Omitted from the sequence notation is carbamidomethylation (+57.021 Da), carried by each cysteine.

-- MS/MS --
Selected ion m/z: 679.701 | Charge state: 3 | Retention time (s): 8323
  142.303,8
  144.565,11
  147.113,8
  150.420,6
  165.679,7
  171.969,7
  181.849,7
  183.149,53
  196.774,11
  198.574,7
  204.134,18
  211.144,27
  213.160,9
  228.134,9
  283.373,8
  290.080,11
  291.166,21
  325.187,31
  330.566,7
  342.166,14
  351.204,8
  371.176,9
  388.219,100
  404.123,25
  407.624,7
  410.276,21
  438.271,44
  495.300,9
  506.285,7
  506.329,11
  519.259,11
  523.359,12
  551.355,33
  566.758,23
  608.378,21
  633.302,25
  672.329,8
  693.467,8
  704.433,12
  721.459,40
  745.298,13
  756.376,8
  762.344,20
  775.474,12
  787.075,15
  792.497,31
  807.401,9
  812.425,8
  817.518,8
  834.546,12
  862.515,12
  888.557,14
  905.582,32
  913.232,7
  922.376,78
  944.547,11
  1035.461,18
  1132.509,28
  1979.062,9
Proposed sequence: LPINIIGLAPLCENMPSGK
Match confidence: 98%
Other contenders: -
Intensity explained: 74% | Backbone bonds with an ion: 15 of 18 | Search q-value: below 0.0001 | From protein: Cytosol aminopeptidase (lap3, A0A8P4GE50) | Position in protein: 323-341 | Neutral mass: 2036.081 Da
Marked peaks: 147.113 is y1; 204.134 is y2; 291.166 is y3; 388.219 is y4; 519.259 is y5; 633.302 is y6; 762.344 is y7; 922.376 is y8; 1035.461 is y9; 1132.509 is y10; 566.758 is y10++; 211.144 is b2; 438.271 is b4; 551.355 is b5; 721.459 is b7; 834.546 is b8; 905.582 is b9; 704.433 is b7-NH3; 817.518 is b8-NH3; 888.557 is b9-NH3; 183.149 is a2; 410.276 is a4; 523.359 is a5; 693.467 is a7; 228.134 is IN internal; 290.080 is CE internal; 325.187 is PIN internal; 371.176 is PLC internal; 404.123 is CEN internal; 608.378 is PINIIG internal; 745.298 is PLCENM internal

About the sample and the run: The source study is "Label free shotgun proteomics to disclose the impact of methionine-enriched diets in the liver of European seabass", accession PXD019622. The specimen is from Dicentrarchus labrax. Sample details: material: liver; time: 85 days of feeding. Proteolysis was carried out with trypsin. Note that the instrument was Q Exactive.